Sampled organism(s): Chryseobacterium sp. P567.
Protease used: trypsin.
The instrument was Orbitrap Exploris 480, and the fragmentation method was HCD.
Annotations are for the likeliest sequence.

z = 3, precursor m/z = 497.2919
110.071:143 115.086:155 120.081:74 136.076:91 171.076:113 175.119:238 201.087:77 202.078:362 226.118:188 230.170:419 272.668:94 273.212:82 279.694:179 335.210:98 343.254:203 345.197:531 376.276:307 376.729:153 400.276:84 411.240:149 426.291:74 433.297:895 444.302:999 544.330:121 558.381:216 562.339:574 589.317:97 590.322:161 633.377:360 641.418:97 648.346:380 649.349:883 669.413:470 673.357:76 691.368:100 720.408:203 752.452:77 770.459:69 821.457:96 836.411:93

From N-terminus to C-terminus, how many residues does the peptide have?
Number of residues: 10.

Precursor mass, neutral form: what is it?
Evaluating 3 × (m/z − 1.00728) gives 1488.854 Da.

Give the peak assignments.
201.087 internal AE, 226.118 internal PQ, 230.170 intact tag, 272.668 y(3)-H2O^2+, 343.254 b(1), 376.276 y(1), 426.291 b(2)-H2O, 433.297 y(2), 444.302 b(2), 544.330 y(3)-H2O, 562.339 y(3), 633.377 y(4), 641.418 a(4), 669.413 b(4), 720.408 y(5), 752.452 b(5)-H2O, 770.459 b(5), 821.457 y(6)

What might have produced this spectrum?
- (+229.16)-ITPQTSAEGK(+229.16) (high)